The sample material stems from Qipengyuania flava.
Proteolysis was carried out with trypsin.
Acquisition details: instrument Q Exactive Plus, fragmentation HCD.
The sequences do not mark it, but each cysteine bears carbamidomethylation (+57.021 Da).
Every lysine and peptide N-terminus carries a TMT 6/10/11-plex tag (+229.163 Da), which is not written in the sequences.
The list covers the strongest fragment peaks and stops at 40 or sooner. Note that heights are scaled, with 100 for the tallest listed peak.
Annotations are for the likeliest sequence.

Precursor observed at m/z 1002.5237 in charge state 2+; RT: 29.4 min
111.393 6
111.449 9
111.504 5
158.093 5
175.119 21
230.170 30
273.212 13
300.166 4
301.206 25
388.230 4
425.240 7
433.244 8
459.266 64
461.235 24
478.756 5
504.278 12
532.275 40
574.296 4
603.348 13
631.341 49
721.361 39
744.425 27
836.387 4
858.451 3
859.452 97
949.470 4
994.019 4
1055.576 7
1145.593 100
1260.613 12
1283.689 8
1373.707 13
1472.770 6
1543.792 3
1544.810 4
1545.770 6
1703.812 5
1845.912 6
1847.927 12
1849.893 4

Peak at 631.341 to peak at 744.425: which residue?
The gap amounts to 113.084; the matching residue is leucine or isoleucine (L/I) at residue mass 113.084.

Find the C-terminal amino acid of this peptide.
R (arginine).

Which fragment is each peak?
y1 +R: 175.119
y4 +AAA: 388.230
y5 +A: 459.266
y6 +D: 574.296
y7 +F: 721.361
y8 +D: 836.387
y9 +L: 949.470
y11 +PV: 1145.593
y12 +D: 1260.613
y13 +I: 1373.707
y14 +V: 1472.770
b1 +A: 301.206
b2 +C: 461.235
b3 +A: 532.275
b4 +V: 631.341
b5 +I: 744.425
b6 +D: 859.452
b8 +PV: 1055.576
b10 +LD: 1283.689
b12 +FD: 1545.770
y1-NH3: 158.093
y3-NH3: 300.166
a1: 273.212
a2: 433.244
a3: 504.278
a4: 603.348
internal VIDP: 425.240
whole tag: 230.170

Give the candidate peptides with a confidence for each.
ACAVIDPVLDFDAAAAR
Posterior probability: 99%
Alternative assignments: -

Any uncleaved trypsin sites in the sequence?
There are none.